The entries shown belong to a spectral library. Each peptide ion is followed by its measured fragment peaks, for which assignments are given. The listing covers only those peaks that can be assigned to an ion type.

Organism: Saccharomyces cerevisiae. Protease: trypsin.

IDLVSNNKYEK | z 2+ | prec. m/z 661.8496
-----
	201.121 = 2 (a2)
	229.114 = 6 (b2)
	324.191 = 1 (b3-H2O)
	342.198 = 12 (b3)
	398.200 = 1 (y6++)
	413.277 = 3 (a4)
	439.223 = 4 (y3)
	441.269 = 3 (b4)
	444.225 = 2 (SNNK internal)
	491.255 = 7 (y8++)
	547.793 = 18 (y9++)
	567.317 = 3 (y4)
	596.797 = 2 (y10-NH3++)
	652.833 = 3 (prec-H2O++)
	756.376 = 1 (b7)
	795.397 = 14 (y6)
	865.401 = 1 (y7-NH3)
	882.429 = 29 (y7)
	981.497 = 12 (y8)
	1209.608 = 9 (y10)
	1322.692 = 100 (prec)
-----
Assignment confidence: 99%

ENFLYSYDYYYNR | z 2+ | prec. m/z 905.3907
-----
	226.083 = 18 (b2-H2O)
	244.093 = 9 (b2)
	363.163 = 10 (a3)
	373.150 = 27 (b3-H2O)
	391.159 = 78 (b3)
	452.219 = 37 (y3)
	486.232 = 27 (b4-H2O)
	487.217 = 15 (b4-NH3)
	504.243 = 100 (b4)
	615.288 = 21 (y4)
	639.315 = 30 (a5)
	649.296 = 29 (b5-H2O)
	650.274 = 6 (b5-NH3)
	653.775 = 7 (y9++)
	667.303 = 40 (b5)
	701.808 = 5 (y10-NH3++)
	710.319 = 5 (y10++)
	736.328 = 10 (b6-H2O)
	778.348 = 29 (y5)
	893.372 = 41 (y6)
	1056.440 = 13 (y7)
	1057.430 = 14 (y7 isotope)
	1143.474 = 56 (y8)
	1306.542 = 8 (y9)
-----
Assignment confidence: 99%

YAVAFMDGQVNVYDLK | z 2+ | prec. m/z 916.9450
-----
	235.107 = 9 (b2)
	260.195 = 3 (y2)
	334.178 = 10 (b3)
	375.224 = 14 (y3)
	389.222 = 3 (AVAF internal)
	405.216 = 8 (b4)
	520.275 = 5 (y4-H2O)
	538.285 = 18 (y4)
	552.281 = 4 (b5)
	637.354 = 8 (y5)
	641.312 = 3 (y11++)
	683.326 = 7 (b6)
	751.399 = 15 (y6)
	798.355 = 4 (b7)
	908.440 = 9 (prec-NH3++)
	1035.541 = 10 (y9)
	1150.579 = 5 (y10)
	1295.622 = 4 (b12)
	1598.780 = 14 (y14)
	1832.888 = 100 (prec)
-----
Assignment confidence: 99%